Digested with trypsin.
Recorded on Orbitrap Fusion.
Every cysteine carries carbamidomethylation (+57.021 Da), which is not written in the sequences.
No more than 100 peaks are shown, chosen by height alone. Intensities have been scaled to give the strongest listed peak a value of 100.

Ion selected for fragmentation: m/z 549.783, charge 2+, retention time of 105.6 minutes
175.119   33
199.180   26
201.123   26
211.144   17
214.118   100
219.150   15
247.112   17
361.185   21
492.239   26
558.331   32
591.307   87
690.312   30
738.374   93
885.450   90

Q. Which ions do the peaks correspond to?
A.
175.119 y1 +R
492.239 y4 +ETS
591.307 y5 +V
738.374 y6 +F
885.450 y7 +F
214.118 b2 +VN
361.185 b3 +F

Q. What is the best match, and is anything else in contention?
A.
  VNFFVETSR (0.99)

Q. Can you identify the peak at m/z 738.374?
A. m/z 738.374 is y6: the last 6 residues (FVETSR), charge 1+.

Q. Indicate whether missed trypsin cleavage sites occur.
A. No, none.

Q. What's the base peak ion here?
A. mz=214.118; ion=b2; description=the first 2 residues (VN), charge 1+